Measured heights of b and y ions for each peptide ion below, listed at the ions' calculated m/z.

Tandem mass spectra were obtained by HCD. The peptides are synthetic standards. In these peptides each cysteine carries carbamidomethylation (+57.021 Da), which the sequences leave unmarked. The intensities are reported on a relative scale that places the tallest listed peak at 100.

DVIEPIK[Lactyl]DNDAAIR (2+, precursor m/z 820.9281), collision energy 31
713.880[100] "y12++"
1184.627[19] "y10"
175.119[16] "y1"
592.817[14] "y10++"
215.103[12] "b2"
974.490[11] "y8"
328.187[10] "b3"
659.347[6] "y6"
288.203[6] "y2"
1313.670[5] "y11"
657.338[4] "y11++"
774.374[4] "y7"
545.304[4] "y5"
487.749[3] "y8++"
457.229[3] "b4"
1087.574[3] "y9"
430.277[2] "y4"
763.415[1] "y13++"
548.780[1] "b9++"
1282.616[1] "b11"

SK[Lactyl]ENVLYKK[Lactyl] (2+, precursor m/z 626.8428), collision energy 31
288.155[100] "b2"
965.530[97] "y7"
347.229[77] "y2"
510.292[72] "y3"
623.376[57] "y4"
836.488[46] "y6"
417.198[37] "b3"
722.445[23] "y5"
630.309[22] "b5"
583.327[11] "y8++"
531.241[10] "b4"
743.393[6] "b6"
219.134[4] "y1"
906.457[4] "b7"
1034.552[2] "b8"
1165.646[1] "y8"
453.732[1] "b7++"
418.747[1] "y6++"
372.200[1] "b6++"

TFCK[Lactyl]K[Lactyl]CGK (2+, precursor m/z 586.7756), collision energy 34
147.113[100] "y1"
204.134[25] "y2"
249.123[17] "b2"
809.386[13] "b5"

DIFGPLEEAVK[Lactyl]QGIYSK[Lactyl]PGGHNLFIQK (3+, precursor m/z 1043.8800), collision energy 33
1110.605[100] "y10"
1399.710[65] "b12"
229.118[43] "b2"
147.113[33] "y1"
1560.817[24] "y13"
1397.754[22] "y12"
535.324[19] "y4"
433.208[15] "b4"
1730.922[15] "y15"
388.255[14] "y3"
275.171[13] "y2"
837.454[13] "y14++"
555.806[12] "y10++"
268.166[8] "y4++"

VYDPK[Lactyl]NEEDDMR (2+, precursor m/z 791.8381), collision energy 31
603.259[100] "y9++"
1205.510[72] "y9"
306.159[56] "y2"
908.341[47] "y7"
175.119[34] "y1"
1320.537[23] "y10"
263.139[23] "b2"
378.166[21] "b3"
1108.458[14] "y8"
665.256[10] "y5"
421.186[7] "y3"
524.235[7] "b8++"
794.299[5] "y6"
554.732[5] "y8++"
395.193[4] "b6++"
536.213[3] "y4"
918.420[2] "b7"
1277.517[2] "b10"
1047.463[2] "b8"
660.772[2] "y10++"
475.219[2] "b4"

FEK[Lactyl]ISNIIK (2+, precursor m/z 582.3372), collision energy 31
887.556[100] "y7"
687.440[98] "y6"
147.113[90] "y1"
574.356[88] "y5"
477.234[87] "b3"
277.118[62] "b2"
260.197[41] "y2"
791.393[20] "b6"
1016.599[19] "y8"
590.318[12] "b4"
444.282[12] "y7++"
373.281[10] "y3"
487.324[10] "y4"
508.803[6] "y8++"
244.166[6] "y4++"
904.477[5] "b7"
396.200[2] "b6++"

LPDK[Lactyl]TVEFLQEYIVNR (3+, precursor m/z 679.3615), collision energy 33
664.378[100] "y5"
793.420[95] "y6"
855.446[69] "b7"
921.479[67] "y7"
388.230[67] "y3"
501.314[60] "y4"
1002.514[47] "b8"
175.119[35] "y1"
289.162[24] "y2"
726.403[16] "b6"
627.335[14] "b5"
526.287[11] "b4"
1115.598[9] "b9"
1034.563[7] "y8"
326.171[4] "b3"
501.761[3] "b8++"
1372.699[3] "b11"
686.853[3] "b11++"
211.144[3] "b2"
314.171[3] "b5++"
1243.657[2] "b10"
428.227[2] "b7++"
558.303[2] "b9++"
332.692[2] "y5++"
591.319[2] "y9++"
1181.631[2] "y9"
1510.790[1] "y12"

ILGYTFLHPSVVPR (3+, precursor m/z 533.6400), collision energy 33
654.393[100] "y6"
791.452[43] "y7"
686.872[31] "y12++"
904.536[16] "y8"
396.230[13] "y7++"
227.175[13] "b2"
576.830[12] "y10++"
743.414[12] "y13++"
1051.605[8] "y9"
557.341[8] "y5"
272.172[7] "y2"
175.119[6] "y1"
526.306[6] "y9++"
1152.652[5] "y10"
327.700[4] "y6++"
371.240[4] "y3"
284.197[3] "b3"
658.362[3] "y11++"
470.309[2] "y4"
452.772[1] "y8++"
1315.716[1] "y11"
186.124[1] "y3++"